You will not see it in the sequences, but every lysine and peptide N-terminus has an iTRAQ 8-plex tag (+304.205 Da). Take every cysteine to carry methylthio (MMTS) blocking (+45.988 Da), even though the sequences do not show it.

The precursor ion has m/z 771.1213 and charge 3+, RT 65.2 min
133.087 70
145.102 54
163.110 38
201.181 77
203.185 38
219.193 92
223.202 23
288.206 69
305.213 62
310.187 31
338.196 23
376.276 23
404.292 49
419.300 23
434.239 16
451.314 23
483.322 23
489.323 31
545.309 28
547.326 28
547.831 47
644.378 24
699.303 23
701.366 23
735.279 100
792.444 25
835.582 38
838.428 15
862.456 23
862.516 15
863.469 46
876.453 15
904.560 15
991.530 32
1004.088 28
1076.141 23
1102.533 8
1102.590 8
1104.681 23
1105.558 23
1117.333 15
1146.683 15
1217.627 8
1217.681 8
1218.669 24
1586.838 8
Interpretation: VKEEIIEAFVQELR, probable, 90%
Modifications: only the fixed ones | Molecular formula: C91[13C]14H175N25[15N]2O30 | Calculated mass: 2310.3409 Da | Backbone bonds with an ion: 7 of 13 | Species: Homo sapiens | Measured neutral mass: 2310.342 Da | Order not shown by the fragments: K2-E3, E7-F9, Q11-E12, L13-R14
Fragment ions: 288.206 -> y(2) | 305.213 -> intact tag | 404.292 -> b(1) | 483.322 -> b(3)++ | 545.309 -> y(4) | 644.378 -> y(5) | 991.530 -> y(8) | 1004.088 -> b(12)-NH3++ | 1217.681 -> y(10)

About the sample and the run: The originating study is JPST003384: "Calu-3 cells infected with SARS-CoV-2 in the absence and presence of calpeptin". The sample was sourced from Homo sapiens. Conditions of this sample: strain: Calu-3; material: cells. Protein digestion was performed with trypsin. MS instrument: TripleTOF 5600.